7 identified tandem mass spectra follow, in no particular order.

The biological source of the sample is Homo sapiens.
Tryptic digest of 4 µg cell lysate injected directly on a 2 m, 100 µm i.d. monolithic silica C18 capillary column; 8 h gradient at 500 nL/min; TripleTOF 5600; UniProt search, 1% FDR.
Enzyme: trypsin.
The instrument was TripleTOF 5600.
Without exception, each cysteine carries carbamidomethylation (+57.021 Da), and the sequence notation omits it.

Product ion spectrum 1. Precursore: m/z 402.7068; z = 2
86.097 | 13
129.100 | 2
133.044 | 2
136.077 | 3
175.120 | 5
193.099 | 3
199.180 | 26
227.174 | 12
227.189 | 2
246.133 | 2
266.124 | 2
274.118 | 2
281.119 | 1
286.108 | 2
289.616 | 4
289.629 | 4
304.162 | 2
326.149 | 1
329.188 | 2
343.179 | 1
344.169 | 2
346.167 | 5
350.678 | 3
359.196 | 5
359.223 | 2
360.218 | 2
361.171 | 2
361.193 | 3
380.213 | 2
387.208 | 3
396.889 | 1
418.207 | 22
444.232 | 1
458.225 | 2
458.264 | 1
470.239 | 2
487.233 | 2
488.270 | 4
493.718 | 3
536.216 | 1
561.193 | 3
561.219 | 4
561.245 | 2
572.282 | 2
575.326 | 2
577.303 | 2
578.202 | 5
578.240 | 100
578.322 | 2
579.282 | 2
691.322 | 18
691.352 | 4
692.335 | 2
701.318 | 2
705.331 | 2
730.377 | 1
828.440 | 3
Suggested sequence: LLCGGER
Estimated confidence: 99%
Other possibilities: none
Chemical formula: C32H57N11O11S
Precursor mass error: +3.8 ppm
Matched intensity: 70%
Backbone bonds with an ion: 6 of 6
Organism: Homo sapiens
Neutral mass: 803.399 Da
Ions assigned:
ion	m/z
y1	175.120
y2	304.162
y4	418.207
y5	578.240
y5 2+	289.616
y6	691.322
y6 2+	346.167
b2	227.174
b3	387.208
b4	444.232
y3-H2O	343.179
y5-NH3	561.219
a2	199.180
imm. L/I	86.097
imm. C(cam)	133.044

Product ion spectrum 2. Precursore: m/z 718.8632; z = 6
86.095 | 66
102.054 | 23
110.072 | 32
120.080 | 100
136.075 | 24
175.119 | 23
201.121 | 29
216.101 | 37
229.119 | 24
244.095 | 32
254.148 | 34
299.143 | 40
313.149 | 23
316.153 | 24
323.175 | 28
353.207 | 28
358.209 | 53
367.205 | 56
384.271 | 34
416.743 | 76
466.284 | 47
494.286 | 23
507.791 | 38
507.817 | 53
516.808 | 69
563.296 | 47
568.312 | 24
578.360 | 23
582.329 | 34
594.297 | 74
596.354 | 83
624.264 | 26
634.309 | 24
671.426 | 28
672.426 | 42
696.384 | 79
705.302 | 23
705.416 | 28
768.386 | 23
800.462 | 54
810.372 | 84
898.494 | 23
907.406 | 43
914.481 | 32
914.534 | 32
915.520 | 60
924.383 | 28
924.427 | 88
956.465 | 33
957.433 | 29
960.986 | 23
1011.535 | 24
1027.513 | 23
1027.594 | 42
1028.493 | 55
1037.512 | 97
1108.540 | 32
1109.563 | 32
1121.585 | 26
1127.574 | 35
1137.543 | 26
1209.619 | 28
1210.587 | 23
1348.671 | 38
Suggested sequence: RAALPSHVVTMLDNFPTNLHPMSQLSAAVTALNSESNFAR
Estimated confidence: 90%
Other possibilities: none
Chemical formula: C187H299N55O58S2
Precursor mass error: -5.2 ppm
Matched intensity: 52%
Backbone bonds with an ion: 13 of 39
Organism: Homo sapiens
Neutral mass: 4307.136 Da
Ions assigned:
ion	m/z
y1	175.119
y5	594.297
y7	810.372
y8	924.427
y9	1037.512
y10	1108.540
b6	596.354
b7 2+	367.205
b8 2+	416.743
b9 2+	466.284
b10 2+	516.808
b11 2+	582.329
b13 2+	696.384
y8-NH3	907.406
b7-H2O 2+	358.209
b9-NH3	914.534
b10-H2O 2+	507.791
internal TN	216.101
internal LD	229.119
internal PTNLH	563.296
imm. L/I	86.095
imm. E	102.054
imm. H	110.072
imm. F	120.080

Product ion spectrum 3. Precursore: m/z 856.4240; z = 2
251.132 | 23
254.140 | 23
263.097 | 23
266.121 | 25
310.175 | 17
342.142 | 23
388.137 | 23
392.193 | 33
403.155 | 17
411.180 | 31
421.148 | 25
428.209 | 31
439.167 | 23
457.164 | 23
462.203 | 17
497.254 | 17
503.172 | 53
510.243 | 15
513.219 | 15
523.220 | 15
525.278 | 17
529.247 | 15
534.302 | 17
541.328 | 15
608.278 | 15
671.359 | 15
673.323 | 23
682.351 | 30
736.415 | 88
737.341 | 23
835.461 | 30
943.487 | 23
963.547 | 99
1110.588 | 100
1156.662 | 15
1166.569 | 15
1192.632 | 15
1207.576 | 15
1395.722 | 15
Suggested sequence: [Gln->pyro-Glu]-QEFDVFGAVPFFAVR
Estimated confidence: 90%
Other possibilities: none
Chemical formula: C84H114N18O21
Precursor mass error: -4.2 ppm
Matched intensity: 34%
Backbone bonds with an ion: 4 of 14
Organism: Homo sapiens
Neutral mass: 1710.833 Da
Ions assigned:
ion	m/z
y6	736.415
y9	963.547
y10	1110.588
b4	503.172
y11-NH3	1192.632

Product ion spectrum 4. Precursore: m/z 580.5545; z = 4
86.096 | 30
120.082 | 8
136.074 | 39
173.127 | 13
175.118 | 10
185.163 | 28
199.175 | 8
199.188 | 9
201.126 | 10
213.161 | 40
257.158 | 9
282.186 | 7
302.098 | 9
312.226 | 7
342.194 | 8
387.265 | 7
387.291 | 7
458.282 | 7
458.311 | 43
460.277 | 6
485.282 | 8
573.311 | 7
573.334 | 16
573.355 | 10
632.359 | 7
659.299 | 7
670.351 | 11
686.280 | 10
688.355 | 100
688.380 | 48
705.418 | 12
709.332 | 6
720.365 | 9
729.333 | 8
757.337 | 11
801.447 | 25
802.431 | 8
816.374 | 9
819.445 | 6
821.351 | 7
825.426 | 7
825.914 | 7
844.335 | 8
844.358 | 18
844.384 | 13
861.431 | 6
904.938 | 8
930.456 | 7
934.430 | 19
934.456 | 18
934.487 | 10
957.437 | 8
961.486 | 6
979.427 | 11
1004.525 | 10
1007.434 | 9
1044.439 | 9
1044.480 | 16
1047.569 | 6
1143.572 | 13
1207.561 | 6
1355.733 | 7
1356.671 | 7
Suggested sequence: VLVSLSAGGRDEGNYLDDALVR
Estimated confidence: 90%
Other possibilities: none
Chemical formula: C99H163N29O35
Precursor mass error: +1.0 ppm
Matched intensity: 43%
Backbone bonds with an ion: 8 of 21
Organism: Homo sapiens
Neutral mass: 2318.189 Da
Ions assigned:
ion	m/z
y1	175.118
y3	387.265
y4	458.311
y5	573.334
y6	688.355
y7	801.447
b2	213.161
b3	312.226
y2-NH3	257.158
y6-H2O	670.351
a2	185.163
internal DEG	302.098
imm. L/I	86.096
imm. Y	136.074

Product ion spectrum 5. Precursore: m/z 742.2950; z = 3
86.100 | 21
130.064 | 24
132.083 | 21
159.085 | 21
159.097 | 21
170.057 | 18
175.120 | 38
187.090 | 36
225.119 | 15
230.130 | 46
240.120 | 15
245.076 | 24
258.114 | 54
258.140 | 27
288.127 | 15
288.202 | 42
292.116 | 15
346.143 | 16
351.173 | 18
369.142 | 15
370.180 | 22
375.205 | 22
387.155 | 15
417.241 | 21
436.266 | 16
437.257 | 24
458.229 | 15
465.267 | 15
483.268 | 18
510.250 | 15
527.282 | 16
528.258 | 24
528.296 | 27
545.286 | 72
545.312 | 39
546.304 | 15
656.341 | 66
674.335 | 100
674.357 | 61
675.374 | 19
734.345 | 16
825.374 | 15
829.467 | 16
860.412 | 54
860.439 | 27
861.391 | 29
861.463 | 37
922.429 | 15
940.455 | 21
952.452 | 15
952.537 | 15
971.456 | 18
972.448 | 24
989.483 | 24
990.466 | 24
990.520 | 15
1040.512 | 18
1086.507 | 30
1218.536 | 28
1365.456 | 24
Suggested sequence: AWSTGDCDNGGDEWEQEIR
Estimated confidence: 90%
Other possibilities: none
Chemical formula: C91H129N27O37S
Precursor mass error: -5.9 ppm
Matched intensity: 33%
Backbone bonds with an ion: 8 of 18
Organism: Homo sapiens
Neutral mass: 2223.863 Da
Ions assigned:
ion	m/z
y1	175.120
y2	288.202
y3	417.241
y4	545.312
y5	674.357
y6	860.439
y7	989.483
y10	1218.536
b13	1365.456
y5-H2O	656.341
y7-H2O	971.456
y7-NH3	972.448
y8-H2O	1086.507
a2	230.130
internal EQE-H2O	369.142
internal EQE	387.155

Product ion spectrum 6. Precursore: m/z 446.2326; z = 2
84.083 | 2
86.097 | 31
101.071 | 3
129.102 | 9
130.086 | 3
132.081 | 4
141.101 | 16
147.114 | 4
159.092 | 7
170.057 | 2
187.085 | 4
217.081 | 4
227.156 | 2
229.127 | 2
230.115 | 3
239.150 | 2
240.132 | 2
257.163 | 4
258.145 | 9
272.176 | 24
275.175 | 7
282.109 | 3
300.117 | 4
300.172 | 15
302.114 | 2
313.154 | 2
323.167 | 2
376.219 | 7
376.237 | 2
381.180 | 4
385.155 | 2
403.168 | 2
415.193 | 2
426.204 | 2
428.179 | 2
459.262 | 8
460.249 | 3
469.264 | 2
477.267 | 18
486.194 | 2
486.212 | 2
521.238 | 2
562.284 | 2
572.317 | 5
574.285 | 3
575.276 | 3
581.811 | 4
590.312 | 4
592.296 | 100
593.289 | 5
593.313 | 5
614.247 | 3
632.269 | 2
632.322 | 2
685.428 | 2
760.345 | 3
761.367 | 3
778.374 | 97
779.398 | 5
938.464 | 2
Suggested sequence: IWDTTQK
Estimated confidence: 99%
Other possibilities: none
Chemical formula: C40H62N10O13
Precursor mass error: +1.0 ppm
Matched intensity: 77%
Backbone bonds with an ion: 6 of 6
Organism: Homo sapiens
Neutral mass: 890.451 Da
Ions assigned:
ion	m/z
y1	147.114
y2	275.175
y3	376.219
y4	477.267
y5	592.296
y6	778.374
b2	300.172
b3	415.193
y1-H2O	129.102
y1-NH3	130.086
y2-H2O	257.163
y2-NH3	258.145
y4-H2O	459.262
y4-NH3	460.249
y5-H2O	574.285
y5-NH3	575.276
y6-NH3 2+	381.180
a2	272.176
internal DT	217.081
internal TQ	230.115
internal WD	302.114
imm. L/I	86.097
imm. Q	101.071
imm. W	159.092

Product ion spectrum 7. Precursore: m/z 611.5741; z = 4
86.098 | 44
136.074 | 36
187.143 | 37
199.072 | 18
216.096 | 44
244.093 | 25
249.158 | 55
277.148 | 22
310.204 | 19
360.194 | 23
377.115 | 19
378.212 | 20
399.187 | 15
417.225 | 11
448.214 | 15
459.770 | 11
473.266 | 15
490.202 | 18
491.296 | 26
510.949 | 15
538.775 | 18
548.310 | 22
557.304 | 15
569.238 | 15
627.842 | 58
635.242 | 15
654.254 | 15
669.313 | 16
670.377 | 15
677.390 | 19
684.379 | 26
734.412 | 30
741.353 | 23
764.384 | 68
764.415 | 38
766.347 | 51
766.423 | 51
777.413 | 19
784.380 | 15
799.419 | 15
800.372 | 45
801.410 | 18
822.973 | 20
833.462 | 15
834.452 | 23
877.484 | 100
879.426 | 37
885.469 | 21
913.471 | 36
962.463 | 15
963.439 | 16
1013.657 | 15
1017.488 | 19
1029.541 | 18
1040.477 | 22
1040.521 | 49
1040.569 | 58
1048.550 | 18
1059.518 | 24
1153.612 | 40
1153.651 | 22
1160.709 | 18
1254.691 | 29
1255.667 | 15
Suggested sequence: NEADRTLIYITLYISECLKK
Estimated confidence: 90%
Other possibilities: none
Chemical formula: C109H179N27O34S
Precursor mass error: -6.4 ppm
Matched intensity: 35%
Backbone bonds with an ion: 7 of 19
Organism: Homo sapiens
Neutral mass: 2442.267 Da
Ions assigned:
ion	m/z
y6	764.384
y7	877.484
y9	1153.612
y10	1254.691
y10 2+	627.842
y11 2+	684.379
y12 3+	510.949
b2	244.093
b8	913.471
b9 2+	538.775
b5-NH3	569.238
b9-NH3	1059.518
a2	216.096
internal SEC	377.115
imm. L/I	86.098
imm. Y	136.074